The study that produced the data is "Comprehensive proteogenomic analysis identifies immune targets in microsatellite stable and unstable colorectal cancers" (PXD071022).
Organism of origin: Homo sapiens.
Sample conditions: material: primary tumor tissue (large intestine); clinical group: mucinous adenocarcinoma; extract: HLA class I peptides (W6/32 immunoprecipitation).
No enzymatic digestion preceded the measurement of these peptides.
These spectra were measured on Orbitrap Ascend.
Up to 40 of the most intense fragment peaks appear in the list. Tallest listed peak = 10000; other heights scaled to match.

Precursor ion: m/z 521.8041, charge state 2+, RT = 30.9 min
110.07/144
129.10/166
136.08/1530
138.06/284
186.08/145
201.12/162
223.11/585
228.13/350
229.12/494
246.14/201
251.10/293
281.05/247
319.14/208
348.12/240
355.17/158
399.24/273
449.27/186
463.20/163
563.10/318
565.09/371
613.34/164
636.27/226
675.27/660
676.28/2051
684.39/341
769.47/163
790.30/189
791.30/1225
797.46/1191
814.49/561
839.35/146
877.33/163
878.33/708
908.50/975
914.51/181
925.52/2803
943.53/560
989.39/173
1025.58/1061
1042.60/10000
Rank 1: KERQAALQV
ID confidence: 99%
Modified residues: none; Error: +0.5 ppm; Matched intensity: 56%; Backbone bonds with an ion: 4 of 8; From protein: Macrophage-capping protein (CAPG, P40121); Residues: 304-312; Species: Homo sapiens; Precursor neutral mass: 1041.594 Da; Order not fixed by the main ion series: E2-A5, A6-L7
Ions assigned: 228.13 y2-H2O | 229.12 y2-NH3 | 246.14 y2 | 399.24 b7++ | 613.34 b5 | 769.47 a7 | 797.46 b7 | 908.50 b8-NH3 | 914.51 y8 | 925.52 b8 | 1042.60 precursor
Likely co-fragmented peptide: YSDPDSGHY/2 at m/z 520.70, with 251.10 b2 | 319.14 y2 | 463.20 y4 | 675.27 y6 | 790.30 y7 | 877.33 y8